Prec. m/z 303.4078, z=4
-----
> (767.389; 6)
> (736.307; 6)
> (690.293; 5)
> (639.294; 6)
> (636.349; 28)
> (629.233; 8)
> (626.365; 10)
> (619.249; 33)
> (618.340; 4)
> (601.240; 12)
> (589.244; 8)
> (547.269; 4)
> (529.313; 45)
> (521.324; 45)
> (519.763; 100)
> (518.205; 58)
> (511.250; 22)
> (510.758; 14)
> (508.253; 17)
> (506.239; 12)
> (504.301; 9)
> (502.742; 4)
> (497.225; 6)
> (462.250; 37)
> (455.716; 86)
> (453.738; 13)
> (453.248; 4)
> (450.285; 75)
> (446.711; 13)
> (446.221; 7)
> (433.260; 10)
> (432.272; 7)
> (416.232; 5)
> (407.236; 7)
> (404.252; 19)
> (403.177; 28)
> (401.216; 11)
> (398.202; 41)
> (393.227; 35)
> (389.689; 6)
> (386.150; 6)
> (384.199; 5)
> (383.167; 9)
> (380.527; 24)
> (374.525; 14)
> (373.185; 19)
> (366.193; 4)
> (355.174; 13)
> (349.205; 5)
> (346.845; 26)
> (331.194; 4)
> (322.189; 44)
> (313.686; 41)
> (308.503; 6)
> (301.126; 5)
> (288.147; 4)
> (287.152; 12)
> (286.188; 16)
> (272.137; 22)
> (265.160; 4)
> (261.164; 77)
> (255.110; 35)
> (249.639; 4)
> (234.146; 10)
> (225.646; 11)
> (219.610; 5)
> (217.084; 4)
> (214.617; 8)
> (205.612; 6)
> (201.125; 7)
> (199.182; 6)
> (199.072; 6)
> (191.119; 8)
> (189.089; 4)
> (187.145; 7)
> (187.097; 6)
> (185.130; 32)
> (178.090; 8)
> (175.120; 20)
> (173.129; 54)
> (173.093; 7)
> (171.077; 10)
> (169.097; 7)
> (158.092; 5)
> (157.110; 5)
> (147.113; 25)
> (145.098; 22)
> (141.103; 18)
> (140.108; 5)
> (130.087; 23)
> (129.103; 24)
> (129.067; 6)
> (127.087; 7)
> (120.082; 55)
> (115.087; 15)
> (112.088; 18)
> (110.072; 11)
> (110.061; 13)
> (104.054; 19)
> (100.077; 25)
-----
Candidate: ATDRMDAFRK - 0.99
Formula: C50H83N17O16S | Calculated mass: 1209.5924 Da | Precursor mass error: +8.0 ppm | Share of listed intensity explained: 47% | Bonds covered: 8 of 9 | Protein: Small ribosomal subunit protein uS5m (MRPS5, P82675) | Taxon: Homo sapiens | Precursor neutral mass: 1209.602 Da
Interpreted peaks: y1 at 147.113, y3 at 450.285, y3²⁺ at 225.646, y4 at 521.324, y4²⁺ at 261.164, y5 at 636.349, y6 at 767.389, y6²⁺ at 384.199, y7²⁺ at 462.250, y7³⁺ at 308.503, y8²⁺ at 519.763, y8³⁺ at 346.845, y9³⁺ at 380.527, b2 at 173.093, b6 at 690.293, y1-H2O at 129.103, y1-NH3 at 130.087, y2-NH3 at 286.188, y3-H2O at 432.272, y3-NH3 at 433.260, y5-H2O at 618.340, y7-H2O²⁺ at 453.248, y7-NH3²⁺ at 453.738, y8-H2O²⁺ at 510.758, y8-NH3²⁺ at 511.250, a2 at 145.098, int TDR-H2O at 355.174, int TDR at 373.185, int DRM at 403.177, int DRMD at 518.205, immonium M at 104.054, immonium R-NH3 at 112.088, immonium F at 120.082

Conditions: The material is from Homo sapiens. Conditions of this sample: method: Q Exactive, LC-MS/MS. Digestion enzyme: trypsin. MS2 fragmentation method: HCD.